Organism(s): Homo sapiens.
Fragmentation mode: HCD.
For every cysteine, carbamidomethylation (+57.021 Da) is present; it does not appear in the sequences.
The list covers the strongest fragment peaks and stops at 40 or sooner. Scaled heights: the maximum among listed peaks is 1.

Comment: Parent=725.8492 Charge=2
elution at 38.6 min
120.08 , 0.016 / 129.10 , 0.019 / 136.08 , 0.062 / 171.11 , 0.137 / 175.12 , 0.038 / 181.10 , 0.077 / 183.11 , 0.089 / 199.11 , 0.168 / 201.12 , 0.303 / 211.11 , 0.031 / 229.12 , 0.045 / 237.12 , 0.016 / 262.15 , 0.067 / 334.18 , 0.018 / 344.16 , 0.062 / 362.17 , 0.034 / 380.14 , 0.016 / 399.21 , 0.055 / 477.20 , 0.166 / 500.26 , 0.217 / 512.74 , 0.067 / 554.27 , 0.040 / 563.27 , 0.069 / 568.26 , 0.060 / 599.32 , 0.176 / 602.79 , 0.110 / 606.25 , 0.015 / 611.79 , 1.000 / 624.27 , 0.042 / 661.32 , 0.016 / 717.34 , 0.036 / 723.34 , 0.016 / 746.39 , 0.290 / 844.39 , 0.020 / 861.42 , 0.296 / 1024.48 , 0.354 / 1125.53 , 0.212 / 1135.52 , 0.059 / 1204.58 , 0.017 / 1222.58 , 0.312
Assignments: 175.12 y1, 262.15 y2, 399.21 y3, 500.26 y4, 599.32 y5, 746.39 y6, 861.42 y7, 1024.48 y8, 512.74 y8^2+, 1125.53 y9, 563.27 y9^2+, 1222.58 y10, 611.79 y10^2+, 661.32 y11^2+, 229.12 b2, 844.39 y7-NH3, 554.27 y9-H2O^2+, 602.79 y10-H2O^2+, 211.11 b2-H2O, 201.12 a2, 717.34 prec-NH3^2+, 171.11 internal-PT-CO, 181.10 internal-PT-H2O, 199.11 internal-PT, 344.16 internal-PTY-H2O, 362.17 internal-PTY, 380.14 internal-TYD, 477.20 internal-PTYD, 624.27 internal-PTYDF, 723.34 internal-PTYDFV, 120.08 immonium F, 136.08 immonium Y
Top candidate: EVPTYDFVTHSR
Reliability: 99%
Mods: none | From protein: Uridine-cytidine kinase 1 (UCK1, Q9HA47) | Species: Homo sapiens | Neutral mass: 1449.684 Da